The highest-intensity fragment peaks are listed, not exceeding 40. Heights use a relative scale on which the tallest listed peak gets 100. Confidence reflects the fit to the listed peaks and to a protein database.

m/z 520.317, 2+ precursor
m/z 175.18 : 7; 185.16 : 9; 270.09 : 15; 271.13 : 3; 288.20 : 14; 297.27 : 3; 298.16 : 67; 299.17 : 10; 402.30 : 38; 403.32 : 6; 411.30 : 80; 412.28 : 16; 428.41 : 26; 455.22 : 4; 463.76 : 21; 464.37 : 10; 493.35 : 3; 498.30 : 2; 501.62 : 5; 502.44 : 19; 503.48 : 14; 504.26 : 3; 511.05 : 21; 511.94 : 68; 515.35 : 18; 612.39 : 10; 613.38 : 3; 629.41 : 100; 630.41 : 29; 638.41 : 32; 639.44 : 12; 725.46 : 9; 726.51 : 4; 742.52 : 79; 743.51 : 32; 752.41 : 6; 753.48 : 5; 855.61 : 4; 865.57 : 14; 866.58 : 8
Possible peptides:
* (+42.01)-AALLNLNLR - 0.99
PTMs: acetylation on the N-terminus
Matched intensity: 80%
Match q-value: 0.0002
Source protein: Uncharacterized protein (CHLRE_16g679164v5, A8JBC2)
Protein positions: 2-10
Organism: Chlamydomonas reinhardtii
Measured neutral mass: 1038.619 Da
Fragment matches:
ion	m/z
y(1)	175.18
b(2)	185.16
a(3) or y(2)-H2O	270.09
y(2)	288.20
b(3)	298.16
y(3)	402.30
y(3) iso1	403.32
b(4)	411.30
b(4) iso1	412.28
y(7)++	428.41
y(8)++	463.76
y(4)-NH3	498.30
y(4)	515.35
y(5)-NH3	612.39
y(5)-NH3 iso1	613.38
y(5)	629.41
y(5) iso1	630.41
b(6)	638.41
b(6) iso1	639.44
y(6)-NH3	725.46
y(6)-NH3 iso1	726.51
y(6)	742.52
y(6) iso1	743.51
b(7)	752.41
y(7)	855.61
b(8)	865.57
b(8) iso1	866.58

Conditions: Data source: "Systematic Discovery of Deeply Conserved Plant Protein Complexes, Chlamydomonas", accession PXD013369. Sample: Chlamydomonas reinhardtii. Protease: trypsin. Fragment masses are of low resolution, good to about 0.5 m/z.